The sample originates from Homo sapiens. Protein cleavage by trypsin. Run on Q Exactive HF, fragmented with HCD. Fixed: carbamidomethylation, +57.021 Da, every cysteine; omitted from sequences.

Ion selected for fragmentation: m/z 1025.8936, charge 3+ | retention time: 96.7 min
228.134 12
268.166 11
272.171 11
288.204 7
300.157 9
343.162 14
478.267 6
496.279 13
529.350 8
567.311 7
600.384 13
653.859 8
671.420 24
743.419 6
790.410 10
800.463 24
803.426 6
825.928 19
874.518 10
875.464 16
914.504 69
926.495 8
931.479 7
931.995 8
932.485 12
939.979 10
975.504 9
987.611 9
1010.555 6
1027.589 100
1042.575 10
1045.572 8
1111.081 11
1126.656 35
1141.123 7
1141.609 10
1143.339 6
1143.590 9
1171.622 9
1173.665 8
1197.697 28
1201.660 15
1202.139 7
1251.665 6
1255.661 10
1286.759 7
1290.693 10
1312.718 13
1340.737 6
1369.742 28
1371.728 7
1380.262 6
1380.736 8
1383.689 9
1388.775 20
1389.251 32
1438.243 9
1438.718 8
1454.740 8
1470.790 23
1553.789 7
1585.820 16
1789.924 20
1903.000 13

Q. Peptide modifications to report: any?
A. The answer is no.

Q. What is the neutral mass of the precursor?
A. Neutral mass = 3 × (m/z − 1.00728) = 3074.659 Da.

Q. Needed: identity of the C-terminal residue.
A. Residue: arginine (R).

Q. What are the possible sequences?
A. EGLPVALDKHILGFDTGDAVLNEAAQILR
Confidence in the match: 99%

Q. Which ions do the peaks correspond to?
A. 228.134 is int LN; 268.166 is int GLP; 288.204 is y_2; 300.157 is b_3; 343.162 is int GDAV; 478.267 is b_5-H2O; 496.279 is b_5; 529.350 is y_4; 567.311 is b_6; 600.384 is y_5; 671.420 is y_6; 800.463 is y_7; 803.426 is b_15 2+; 914.504 is y_8; 931.479 is b_18-NH3 2+; 939.979 is b_18 2+; 975.504 is b_19 2+; 1010.555 is y_9-NH3; 1027.589 is y_9; 1042.575 is b_10-H2O; 1126.656 is y_10; 1141.123 is y_21 2+; 1173.665 is b_11; 1197.697 is y_11; 1286.759 is b_12; 1290.693 is y_24 2+; 1312.718 is y_12; 1369.742 is y_13; 1380.262 is y_26-NH3 2+; 1388.775 is y_26 2+; 1470.790 is y_14; 1585.820 is y_15; 1789.924 is y_17; 1903.000 is y_18

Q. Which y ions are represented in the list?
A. y2, y4, y5, y6, y7, y8, y9, y10, y11, y12, y13, y14, y15, y17, y18, y21, y24 and y26.

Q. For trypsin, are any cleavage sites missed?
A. After K9; 1 in total.

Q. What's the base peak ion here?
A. Assignment for m/z 1027.589: y_9, i.e. the last 9 residues (LNEAAQILR), charge 1+.